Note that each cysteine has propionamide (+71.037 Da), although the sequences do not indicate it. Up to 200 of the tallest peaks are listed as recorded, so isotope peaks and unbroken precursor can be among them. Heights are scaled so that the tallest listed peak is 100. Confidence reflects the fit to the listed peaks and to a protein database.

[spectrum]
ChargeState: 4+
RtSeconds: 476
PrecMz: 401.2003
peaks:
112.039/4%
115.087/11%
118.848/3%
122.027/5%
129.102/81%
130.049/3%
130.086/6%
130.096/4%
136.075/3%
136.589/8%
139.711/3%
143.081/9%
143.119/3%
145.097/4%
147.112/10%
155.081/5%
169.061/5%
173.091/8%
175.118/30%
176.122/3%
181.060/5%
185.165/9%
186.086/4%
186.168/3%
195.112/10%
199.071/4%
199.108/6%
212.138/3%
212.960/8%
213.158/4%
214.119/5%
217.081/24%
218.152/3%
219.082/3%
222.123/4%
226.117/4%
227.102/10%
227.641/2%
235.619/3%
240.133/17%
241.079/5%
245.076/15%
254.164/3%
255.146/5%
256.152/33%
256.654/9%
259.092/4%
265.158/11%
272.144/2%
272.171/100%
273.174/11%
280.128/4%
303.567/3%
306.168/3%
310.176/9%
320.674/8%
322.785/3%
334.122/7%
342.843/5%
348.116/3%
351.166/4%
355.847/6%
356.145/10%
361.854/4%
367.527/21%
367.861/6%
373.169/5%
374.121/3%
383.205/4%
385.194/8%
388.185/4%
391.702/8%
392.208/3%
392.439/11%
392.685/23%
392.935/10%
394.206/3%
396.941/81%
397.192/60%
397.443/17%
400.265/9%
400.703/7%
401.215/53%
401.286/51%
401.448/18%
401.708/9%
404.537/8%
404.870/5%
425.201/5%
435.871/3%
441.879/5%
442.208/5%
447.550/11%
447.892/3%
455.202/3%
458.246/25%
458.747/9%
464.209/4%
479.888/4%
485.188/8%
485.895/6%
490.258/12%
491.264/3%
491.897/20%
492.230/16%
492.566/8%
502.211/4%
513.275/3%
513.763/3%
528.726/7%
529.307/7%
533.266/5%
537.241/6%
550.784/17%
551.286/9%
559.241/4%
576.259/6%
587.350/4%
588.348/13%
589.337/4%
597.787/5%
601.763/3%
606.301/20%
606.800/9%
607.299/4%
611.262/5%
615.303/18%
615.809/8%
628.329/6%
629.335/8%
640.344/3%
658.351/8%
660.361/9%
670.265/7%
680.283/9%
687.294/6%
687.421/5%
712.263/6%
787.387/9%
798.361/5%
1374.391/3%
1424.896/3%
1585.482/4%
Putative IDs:
- KDEEGQKEEEKPR (0.99)
Modified residues: none; Chemical formula: C65H108N20O27; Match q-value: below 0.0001; Source protein: PC4 and SFRS1-interacting protein (PSIP1, Q8MJG1); Position in protein: 233-245; Organism: Bos taurus; Order taken from the database: D2-E3
Ions assigned: 136.589 y2²⁺ | 175.118 y1 | 176.122 y1 iso1 | 186.086 int(GQ) | 217.081 int(DE-CO) | 226.117 b2-H2O | 227.102 b2-NH3 | 241.079 int(EE-H2O) | 245.076 int(DE) | 255.146 y2-NH3 | 256.152 y4-H2O²⁺ | 256.654 y4-H2O²⁺ iso1 | 259.092 int(EE) | 265.158 y4²⁺ | 272.171 y2 | 273.174 y2 iso1 | 320.674 y5-H2O²⁺ | 356.145 b3-NH3 | 367.527 y9³⁺ | 367.861 y9³⁺ iso1 | 373.169 b3 | 374.121 int(DEE) | 385.194 y6-H2O²⁺ | 394.206 y6²⁺ | 396.941 p-NH3⁴⁺ | 397.192 p-NH3⁴⁺ iso1 | 397.443 p-NH3⁴⁺ iso2 | 458.246 y7²⁺ | 458.747 y7²⁺ iso1 | 464.209 b8-NH3²⁺ | 485.188 b4-NH3 | 491.897 y12³⁺ | 492.230 y12³⁺ iso1 | 492.566 y12³⁺ iso2 | 502.211 b4 | 513.275 y8-H2O²⁺ | 513.763 y8-NH3²⁺ | 528.726 b9-NH3²⁺ | 529.307 y4 | 537.241 b9²⁺ | 550.784 y9²⁺ | 551.286 y9²⁺ iso1 | 559.241 b5 | 601.763 b10²⁺ | 606.301 y10-H2O²⁺ | 606.800 y10-H2O²⁺ iso1 | 607.299 y10-H2O²⁺ iso2 | 615.303 y10²⁺ | 615.809 y10²⁺ iso1 | 640.344 y5-H2O | 658.351 y5 | 670.265 b6-NH3 | 687.294 b6 | 787.387 y6 | 798.361 b7-NH3

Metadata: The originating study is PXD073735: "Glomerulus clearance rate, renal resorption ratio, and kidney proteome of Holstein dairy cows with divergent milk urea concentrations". The sample comes from Bos taurus. Conditions of this sample: strain: German Holstein; material: kidney cortex and medulla; medium: total mixed ration, 15% crude protein. enzyme=trypsin. The measurements were made on Q Exactive HF.